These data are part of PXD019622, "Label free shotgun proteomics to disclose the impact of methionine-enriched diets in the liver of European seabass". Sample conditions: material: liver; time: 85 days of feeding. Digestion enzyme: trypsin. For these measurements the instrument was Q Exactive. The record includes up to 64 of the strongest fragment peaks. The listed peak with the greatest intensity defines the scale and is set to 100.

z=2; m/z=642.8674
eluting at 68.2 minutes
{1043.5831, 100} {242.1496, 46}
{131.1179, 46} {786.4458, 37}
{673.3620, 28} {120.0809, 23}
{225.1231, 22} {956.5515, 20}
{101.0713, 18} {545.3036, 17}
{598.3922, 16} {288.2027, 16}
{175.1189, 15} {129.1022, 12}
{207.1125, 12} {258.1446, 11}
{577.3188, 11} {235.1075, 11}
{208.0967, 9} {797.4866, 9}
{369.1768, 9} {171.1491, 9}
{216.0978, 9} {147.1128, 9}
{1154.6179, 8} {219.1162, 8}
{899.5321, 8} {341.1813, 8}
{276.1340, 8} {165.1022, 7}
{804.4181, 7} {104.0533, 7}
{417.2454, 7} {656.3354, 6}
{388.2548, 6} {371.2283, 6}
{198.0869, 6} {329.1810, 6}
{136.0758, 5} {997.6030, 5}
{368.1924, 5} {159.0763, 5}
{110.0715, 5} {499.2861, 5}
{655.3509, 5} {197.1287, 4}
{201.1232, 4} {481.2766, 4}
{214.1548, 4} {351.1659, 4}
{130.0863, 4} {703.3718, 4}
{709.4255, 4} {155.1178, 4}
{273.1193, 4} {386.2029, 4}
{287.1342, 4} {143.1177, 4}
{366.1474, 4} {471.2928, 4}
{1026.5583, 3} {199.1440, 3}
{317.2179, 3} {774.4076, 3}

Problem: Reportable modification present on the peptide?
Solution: No.

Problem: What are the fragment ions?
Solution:
- Q immonium, 101.0713
- y1, 175.1189
- int(QS-H2O), 198.0869
- a2, 214.1548
- int(QS), 216.0978
- b2-NH3, 225.1231
- b2, 242.1496
- int(SGL), 258.1446
- int(QSG), 273.1193
- y2, 288.2027
- b3, 329.1810
- b4-H2O, 368.1924
- b4-NH3, 369.1768
- int(SGLL), 371.2283
- b4, 386.2029
- y3, 417.2454
- a5, 471.2928
- b5-H2O, 481.2766
- b5, 499.2861
- y4, 545.3036
- y10-H2O++, 577.3188
- y5-H2O, 655.3509
- y5-NH3, 656.3354
- y5, 673.3620
- y6, 786.4458
- y7, 899.5321
- y8, 956.5515
- y9-NH3, 1026.5583
- y9, 1043.5831
- y10-NH3, 1154.6179

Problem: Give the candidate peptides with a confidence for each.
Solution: IQSGLLQQELR
Match confidence: near certain, 99%
Could also be: n/a

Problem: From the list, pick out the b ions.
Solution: b2, b3, b4 and b5.

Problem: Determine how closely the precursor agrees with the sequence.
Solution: From the calculated m/z, 642.8672, an error of +0.4 ppm follows.